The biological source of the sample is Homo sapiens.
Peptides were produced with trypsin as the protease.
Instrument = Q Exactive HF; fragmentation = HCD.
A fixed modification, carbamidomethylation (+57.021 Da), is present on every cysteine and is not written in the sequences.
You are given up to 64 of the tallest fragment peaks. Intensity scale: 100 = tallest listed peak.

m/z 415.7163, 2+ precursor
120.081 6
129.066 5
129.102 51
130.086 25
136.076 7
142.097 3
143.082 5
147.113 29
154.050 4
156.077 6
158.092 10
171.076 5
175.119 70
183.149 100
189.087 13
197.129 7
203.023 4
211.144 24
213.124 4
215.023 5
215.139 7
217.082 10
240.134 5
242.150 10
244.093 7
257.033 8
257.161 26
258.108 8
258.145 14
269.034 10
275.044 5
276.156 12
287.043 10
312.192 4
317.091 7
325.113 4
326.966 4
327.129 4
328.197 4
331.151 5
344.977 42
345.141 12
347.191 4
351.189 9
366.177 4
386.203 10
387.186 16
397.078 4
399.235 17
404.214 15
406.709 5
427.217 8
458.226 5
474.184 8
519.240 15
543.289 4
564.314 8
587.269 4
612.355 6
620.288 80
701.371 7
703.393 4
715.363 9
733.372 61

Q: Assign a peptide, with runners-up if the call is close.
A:
1. PLTDQEK, firm, 99%

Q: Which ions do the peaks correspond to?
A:
147.113,y1+
276.156,y2+
404.214,y3+
519.240,y4+
620.288,y5+
733.372,y6+
211.144,b2+
312.192,b3+
427.217,b4+
129.102,y1-H2O+
130.086,y1-NH3+
258.145,y2-H2O+
386.203,y3-H2O+
387.186,y3-NH3+
715.363,y6-H2O+
183.149,a2+
406.709,parent-H2O++
189.087,internal TD-CO
197.129,internal LT-H2O
215.139,internal LT
217.082,internal TD
244.093,internal DQ
258.108,internal QE
327.129,internal TDQ-H2O
345.141,internal TDQ
458.226,internal LTDQ
474.184,internal TDQE

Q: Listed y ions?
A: y1, y2, y3, y4, y5 and y6.

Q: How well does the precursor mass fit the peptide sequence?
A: The calculated m/z is 415.7164, so the error is -0.1 ppm.

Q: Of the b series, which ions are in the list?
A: b2, b3 and b4.

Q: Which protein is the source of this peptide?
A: Glycogen phosphorylase, liver form (PYGL, P06737), residues 4 to 10.